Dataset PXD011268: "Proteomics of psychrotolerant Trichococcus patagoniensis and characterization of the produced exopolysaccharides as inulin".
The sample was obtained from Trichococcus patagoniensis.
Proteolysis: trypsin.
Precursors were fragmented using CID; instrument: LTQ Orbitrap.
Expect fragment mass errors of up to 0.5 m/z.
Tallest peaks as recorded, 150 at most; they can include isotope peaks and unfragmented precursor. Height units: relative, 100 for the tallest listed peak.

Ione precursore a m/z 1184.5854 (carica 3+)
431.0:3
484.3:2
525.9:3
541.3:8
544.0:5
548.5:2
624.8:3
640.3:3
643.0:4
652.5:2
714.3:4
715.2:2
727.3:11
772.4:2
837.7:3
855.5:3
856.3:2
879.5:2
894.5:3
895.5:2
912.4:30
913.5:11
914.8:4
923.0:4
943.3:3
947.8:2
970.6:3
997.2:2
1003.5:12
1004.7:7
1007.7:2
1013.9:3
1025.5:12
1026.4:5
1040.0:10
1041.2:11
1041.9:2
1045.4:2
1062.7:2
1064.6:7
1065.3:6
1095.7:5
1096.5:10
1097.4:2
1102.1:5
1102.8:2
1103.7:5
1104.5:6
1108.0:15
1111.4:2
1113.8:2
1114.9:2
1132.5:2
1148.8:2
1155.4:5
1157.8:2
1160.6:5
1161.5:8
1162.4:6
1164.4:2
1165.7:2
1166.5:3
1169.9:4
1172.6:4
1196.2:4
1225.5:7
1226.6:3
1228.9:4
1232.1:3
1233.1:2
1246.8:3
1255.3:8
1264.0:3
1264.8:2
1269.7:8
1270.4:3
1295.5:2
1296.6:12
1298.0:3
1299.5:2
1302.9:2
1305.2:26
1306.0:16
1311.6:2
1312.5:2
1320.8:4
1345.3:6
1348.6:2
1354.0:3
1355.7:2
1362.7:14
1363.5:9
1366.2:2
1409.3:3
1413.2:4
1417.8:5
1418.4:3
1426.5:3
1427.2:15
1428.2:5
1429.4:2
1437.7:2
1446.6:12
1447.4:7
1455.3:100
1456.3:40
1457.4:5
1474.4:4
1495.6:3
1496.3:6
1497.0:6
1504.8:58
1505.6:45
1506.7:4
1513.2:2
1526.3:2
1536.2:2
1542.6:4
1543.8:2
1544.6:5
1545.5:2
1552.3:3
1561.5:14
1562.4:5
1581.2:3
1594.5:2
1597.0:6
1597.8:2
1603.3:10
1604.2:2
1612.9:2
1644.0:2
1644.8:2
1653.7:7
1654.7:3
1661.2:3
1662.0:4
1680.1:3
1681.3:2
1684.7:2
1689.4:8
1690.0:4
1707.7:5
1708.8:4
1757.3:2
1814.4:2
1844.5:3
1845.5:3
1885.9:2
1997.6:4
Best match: TEEAIVGQDAFALKAYSNTDMAEAIGQSVGHTAR
Certainty: 0.99
Could also be: n/a
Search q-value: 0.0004; Protein match: Pyruvate kinase (C8U37_10753, A0A2T5ILI6); Protein's organism: Trichococcus patagoniensis; Precursor neutral mass: 3550.734 Da; Residues whose order the peaks leave open: T1-E2, E3-A4, G7-Q8, L13-K14, A15-Y16, N18-T19, D20-M21
What each peak is:
| m/z | ion |
|---|---|
| 484.3 | y4 |
| 541.3 | y5 |
| 640.3 | y6 |
| 727.3 | y7 |
| 855.5 | y8 |
| 879.5 | y17++ |
| 912.4 | y9 |
| 913.5 | y9 isotope |
| 923.0 | y18++ |
| 943.3 | b9 |
| 1003.5 | y29+++ |
| 1025.5 | y10 |
| 1026.4 | y10 isotope |
| 1040.0 | y20++ |
| 1041.2 | y30+++ |
| 1096.5 | y11 |
| 1097.4 | y11 isotope |
| 1108.0 | y32+++ |
| 1160.6 | y22++ |
| 1161.5 | b11 |
| 1162.4 | b11 isotope |
| 1196.2 | y23++ |
| 1225.5 | y12 |
| 1226.6 | y12 isotope |
| 1269.7 | y24++ |
| 1296.6 | y13 |
| 1305.2 | y25++ |
| 1362.7 | y26++ |
| 1413.2 | b27++ |
| 1446.6 | y28-NH3++ or y28-H2O++ |
| 1455.3 | y28++ |
| 1504.8 | y29++ |
| 1542.6 | y15 |
| 1561.5 | y30++ |
| 1603.3 | b31++ |
| 1653.7 | b32++ |
| 1661.2 | y32++ |
| 1689.4 | b33++ |
| 1707.7 | b16 |
| 1708.8 | b16 isotope |